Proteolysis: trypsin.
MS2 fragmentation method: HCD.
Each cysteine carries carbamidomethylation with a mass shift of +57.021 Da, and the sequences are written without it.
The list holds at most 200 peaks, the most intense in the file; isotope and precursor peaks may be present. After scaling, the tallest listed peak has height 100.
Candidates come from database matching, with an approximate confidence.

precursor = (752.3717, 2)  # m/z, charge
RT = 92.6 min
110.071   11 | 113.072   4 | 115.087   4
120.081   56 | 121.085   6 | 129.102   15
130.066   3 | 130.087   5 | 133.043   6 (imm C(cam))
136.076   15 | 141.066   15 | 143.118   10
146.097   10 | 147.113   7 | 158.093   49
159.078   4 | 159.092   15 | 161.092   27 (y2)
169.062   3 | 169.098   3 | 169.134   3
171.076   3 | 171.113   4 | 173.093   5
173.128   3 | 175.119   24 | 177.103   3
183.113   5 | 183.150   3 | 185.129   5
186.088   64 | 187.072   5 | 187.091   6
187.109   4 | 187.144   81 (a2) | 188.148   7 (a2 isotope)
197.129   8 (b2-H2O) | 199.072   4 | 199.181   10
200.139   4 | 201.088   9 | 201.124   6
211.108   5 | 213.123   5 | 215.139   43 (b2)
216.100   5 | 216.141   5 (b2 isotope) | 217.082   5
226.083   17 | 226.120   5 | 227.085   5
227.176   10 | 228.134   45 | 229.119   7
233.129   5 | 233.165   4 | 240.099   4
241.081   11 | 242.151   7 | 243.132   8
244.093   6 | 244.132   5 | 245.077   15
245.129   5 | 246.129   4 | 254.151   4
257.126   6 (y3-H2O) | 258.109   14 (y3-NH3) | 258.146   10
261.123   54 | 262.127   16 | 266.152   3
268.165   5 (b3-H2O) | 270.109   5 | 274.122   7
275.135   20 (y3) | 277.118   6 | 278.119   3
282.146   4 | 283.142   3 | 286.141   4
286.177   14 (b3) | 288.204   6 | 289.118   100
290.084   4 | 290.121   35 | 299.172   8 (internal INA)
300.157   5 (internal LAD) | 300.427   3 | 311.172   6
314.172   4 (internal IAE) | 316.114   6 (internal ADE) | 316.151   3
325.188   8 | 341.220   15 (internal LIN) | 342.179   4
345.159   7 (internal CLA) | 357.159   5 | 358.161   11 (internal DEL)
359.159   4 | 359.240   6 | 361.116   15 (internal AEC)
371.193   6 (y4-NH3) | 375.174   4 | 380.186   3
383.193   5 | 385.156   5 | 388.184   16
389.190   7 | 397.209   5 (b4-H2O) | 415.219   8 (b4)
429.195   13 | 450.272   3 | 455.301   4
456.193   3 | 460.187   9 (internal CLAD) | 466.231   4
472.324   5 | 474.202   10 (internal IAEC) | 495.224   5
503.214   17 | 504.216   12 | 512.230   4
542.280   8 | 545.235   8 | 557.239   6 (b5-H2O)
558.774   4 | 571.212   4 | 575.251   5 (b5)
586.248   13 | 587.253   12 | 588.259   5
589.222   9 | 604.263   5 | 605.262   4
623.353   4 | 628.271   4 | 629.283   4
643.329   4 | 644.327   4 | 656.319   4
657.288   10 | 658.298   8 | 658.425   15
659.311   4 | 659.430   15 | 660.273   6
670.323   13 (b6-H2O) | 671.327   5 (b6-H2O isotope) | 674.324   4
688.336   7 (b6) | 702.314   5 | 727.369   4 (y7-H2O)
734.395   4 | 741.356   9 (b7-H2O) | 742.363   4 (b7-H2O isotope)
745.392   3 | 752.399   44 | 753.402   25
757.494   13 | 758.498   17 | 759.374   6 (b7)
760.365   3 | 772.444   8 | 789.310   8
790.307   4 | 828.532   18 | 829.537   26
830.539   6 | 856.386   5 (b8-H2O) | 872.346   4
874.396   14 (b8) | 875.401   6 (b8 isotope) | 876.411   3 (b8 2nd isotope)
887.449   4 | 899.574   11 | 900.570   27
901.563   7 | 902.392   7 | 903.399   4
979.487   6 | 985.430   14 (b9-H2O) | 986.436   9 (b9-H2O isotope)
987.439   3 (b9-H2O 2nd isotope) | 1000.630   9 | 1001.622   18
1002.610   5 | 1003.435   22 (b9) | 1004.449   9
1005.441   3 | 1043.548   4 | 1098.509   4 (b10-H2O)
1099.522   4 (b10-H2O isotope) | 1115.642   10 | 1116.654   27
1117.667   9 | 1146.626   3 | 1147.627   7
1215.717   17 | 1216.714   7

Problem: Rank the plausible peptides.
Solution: TIAECLADELINAA
Estimated confidence: 99%

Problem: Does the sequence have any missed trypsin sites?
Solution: No missed cleavages.

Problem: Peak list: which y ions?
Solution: y2 and y3.

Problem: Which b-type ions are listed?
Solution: b2, b3, b4, b5, b6, b7, b8 and b9.

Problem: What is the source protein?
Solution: Small ribosomal subunit protein uS7 (rps-5, P49041, Caenorhabditis elegans), residues 174 to 187; number of other genes with the same peptide: 2.